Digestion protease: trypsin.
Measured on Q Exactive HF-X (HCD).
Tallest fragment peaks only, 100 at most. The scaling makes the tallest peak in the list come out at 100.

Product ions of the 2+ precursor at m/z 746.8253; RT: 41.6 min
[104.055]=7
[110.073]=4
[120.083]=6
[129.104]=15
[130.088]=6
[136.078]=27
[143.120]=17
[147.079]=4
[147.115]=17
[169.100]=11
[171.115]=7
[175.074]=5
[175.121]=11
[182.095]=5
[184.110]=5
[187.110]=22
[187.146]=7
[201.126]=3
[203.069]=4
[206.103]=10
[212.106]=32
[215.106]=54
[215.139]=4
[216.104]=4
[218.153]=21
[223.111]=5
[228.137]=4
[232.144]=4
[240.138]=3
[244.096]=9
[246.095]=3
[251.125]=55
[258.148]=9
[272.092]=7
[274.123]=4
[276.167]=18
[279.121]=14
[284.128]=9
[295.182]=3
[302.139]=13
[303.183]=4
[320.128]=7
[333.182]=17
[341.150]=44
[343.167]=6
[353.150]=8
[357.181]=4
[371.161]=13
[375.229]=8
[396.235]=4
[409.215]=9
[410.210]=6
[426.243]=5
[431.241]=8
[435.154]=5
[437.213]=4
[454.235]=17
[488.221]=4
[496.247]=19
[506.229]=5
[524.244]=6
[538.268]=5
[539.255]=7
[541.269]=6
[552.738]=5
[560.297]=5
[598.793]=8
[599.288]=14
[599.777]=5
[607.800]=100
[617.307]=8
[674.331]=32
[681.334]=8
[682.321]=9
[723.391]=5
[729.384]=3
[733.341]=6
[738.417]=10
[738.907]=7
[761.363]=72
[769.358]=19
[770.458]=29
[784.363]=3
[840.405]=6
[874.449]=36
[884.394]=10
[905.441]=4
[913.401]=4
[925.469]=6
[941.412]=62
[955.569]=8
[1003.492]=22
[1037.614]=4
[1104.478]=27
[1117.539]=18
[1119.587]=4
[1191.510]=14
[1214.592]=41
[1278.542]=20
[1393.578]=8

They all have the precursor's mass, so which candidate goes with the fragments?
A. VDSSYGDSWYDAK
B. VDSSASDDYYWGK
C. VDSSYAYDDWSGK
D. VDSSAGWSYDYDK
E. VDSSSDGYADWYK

Answer: A

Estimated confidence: high
Explained peaks: y8 = 941.412, b2 = 215.106, Imm-Y = 136.078, y9 = 1104.478, a2 = 187.110, y2 = 218.153, y11 = 1278.542, y4 = 496.247, y6 = 769.358, y1 = 147.115, y3 = 333.182, y1-H2O = 129.104, y10 = 1191.510, b4-H2O = 371.161, b3 = 302.139, y7 = 884.394, b3-H2O = 284.128, y5 = 682.321, y12 = 1393.578, y1-NH3 = 130.088, y9^2+ = 552.738, y2-NH3 = 201.126
Probably mixed in: MFPNELSGGEQQR, 2+, precursor 746.86. Ions: y1 = 175.121, b2 = 279.121, y2 = 303.183, y3 = 431.241, y5 = 617.307, y6 = 674.331, y7 = 761.363, y8 = 874.449, y9 = 1003.492, y10 = 1117.539, y11 = 1214.592